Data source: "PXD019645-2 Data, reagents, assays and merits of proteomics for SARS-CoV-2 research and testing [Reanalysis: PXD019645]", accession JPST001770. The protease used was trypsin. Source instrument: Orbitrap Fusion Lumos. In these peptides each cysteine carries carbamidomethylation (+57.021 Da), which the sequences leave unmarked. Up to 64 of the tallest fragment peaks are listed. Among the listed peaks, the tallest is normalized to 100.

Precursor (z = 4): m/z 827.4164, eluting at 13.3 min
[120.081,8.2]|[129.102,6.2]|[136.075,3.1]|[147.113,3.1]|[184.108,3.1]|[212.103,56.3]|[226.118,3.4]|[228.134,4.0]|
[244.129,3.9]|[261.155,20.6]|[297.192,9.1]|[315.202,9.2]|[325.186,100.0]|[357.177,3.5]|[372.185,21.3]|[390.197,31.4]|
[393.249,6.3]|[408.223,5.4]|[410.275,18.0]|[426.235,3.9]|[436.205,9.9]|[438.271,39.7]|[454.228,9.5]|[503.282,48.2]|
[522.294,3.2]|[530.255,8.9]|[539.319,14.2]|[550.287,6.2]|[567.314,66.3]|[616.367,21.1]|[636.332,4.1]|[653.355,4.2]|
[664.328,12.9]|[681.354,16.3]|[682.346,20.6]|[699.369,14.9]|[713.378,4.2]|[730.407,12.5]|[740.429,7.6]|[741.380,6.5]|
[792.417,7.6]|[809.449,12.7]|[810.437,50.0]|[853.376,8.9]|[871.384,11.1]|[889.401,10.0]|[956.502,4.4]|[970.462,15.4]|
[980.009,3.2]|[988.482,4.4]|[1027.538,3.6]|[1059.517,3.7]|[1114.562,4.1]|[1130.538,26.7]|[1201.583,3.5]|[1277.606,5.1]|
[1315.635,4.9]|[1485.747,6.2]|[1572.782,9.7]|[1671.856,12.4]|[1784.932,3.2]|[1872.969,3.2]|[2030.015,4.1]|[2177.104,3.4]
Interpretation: RAEQDSTTVAAFASSLVSGLNSSASEPAKEPAK
Match confidence: secure
Other candidates: n/a
PTMs: none | Elemental formula: C139H228N40O53 | Calculated monoisotopic mass: 3305.6375 Da | Mass error: -0.3 ppm | Intensity explained: 25% | Backbone bonds with an ion: 16 of 32
Peak identities:
120.081 F immonium
129.102 y(1)-H2O
147.113 y(1)
226.118 internal VSG-H2O
244.129 internal VSG
297.192 y(3)-H2O
315.202 y(3)
372.185 internal SGLN
426.235 y(4)-H2O
530.255 b(10)++
740.429 y(7)
871.384 b(8)-H2O
889.401 b(8)
956.502 y(9)
970.462 b(9)-H2O
980.009 y(20)++
1027.538 y(10)
1059.517 b(10)
1114.562 y(11)
1130.538 b(11)
1277.606 b(12)
1315.635 y(13)
1485.747 y(15)
1572.782 y(16)
1671.856 y(17)
1784.932 y(18)
2030.015 y(21)
2177.104 y(22)